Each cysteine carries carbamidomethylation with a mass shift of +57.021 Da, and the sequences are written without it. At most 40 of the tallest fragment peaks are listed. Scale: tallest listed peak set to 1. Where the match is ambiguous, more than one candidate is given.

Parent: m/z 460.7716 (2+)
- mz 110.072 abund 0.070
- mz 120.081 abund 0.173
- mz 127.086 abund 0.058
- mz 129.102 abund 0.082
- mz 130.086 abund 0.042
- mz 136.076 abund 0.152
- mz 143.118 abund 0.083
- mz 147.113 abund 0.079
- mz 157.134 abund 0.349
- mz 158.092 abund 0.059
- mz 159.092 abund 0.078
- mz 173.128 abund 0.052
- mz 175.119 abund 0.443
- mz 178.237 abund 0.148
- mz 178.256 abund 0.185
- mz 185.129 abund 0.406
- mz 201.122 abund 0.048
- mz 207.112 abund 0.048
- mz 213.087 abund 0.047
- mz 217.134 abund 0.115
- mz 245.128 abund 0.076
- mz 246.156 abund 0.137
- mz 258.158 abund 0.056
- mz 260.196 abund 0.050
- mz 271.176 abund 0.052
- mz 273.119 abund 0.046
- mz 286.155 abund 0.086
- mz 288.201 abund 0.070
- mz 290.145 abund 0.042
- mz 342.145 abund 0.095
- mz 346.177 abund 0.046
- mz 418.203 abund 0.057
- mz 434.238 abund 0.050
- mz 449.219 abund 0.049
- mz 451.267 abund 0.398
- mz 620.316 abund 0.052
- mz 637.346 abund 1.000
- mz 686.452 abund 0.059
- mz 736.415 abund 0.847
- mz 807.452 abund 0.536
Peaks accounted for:
136.076,imm Y
157.134,a_2
158.092,y_1-NH3
159.092,imm W
175.119,y_1
185.129,b_2
258.158,int VW-CO
271.176,y_2-NH3
286.155,int VW
288.201,y_2
434.238,y_3-NH3
449.219,int VWY
451.267,y_3
620.316,y_4-NH3
637.346,y_4
736.415,y_5
807.452,y_6
Rank 1: LAVWYLR
Posterior probability: 99%
Mods: none | Chemical formula: C46H69N11O9 | Monoisotopic mass: 919.5280 Da | Precursor error: +0.7 ppm | Share of listed intensity explained: 72% | Bonds covered: 6 of 6 | Observed mass: 919.529 Da | Residues whose order the peaks leave open: none

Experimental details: The material is from Moorella thermoacetica ATCC 39073. Conditions of this sample: strain: ATCC 39073. Digestion protease: trypsin. Measured on Orbitrap Fusion Lumos (HCD).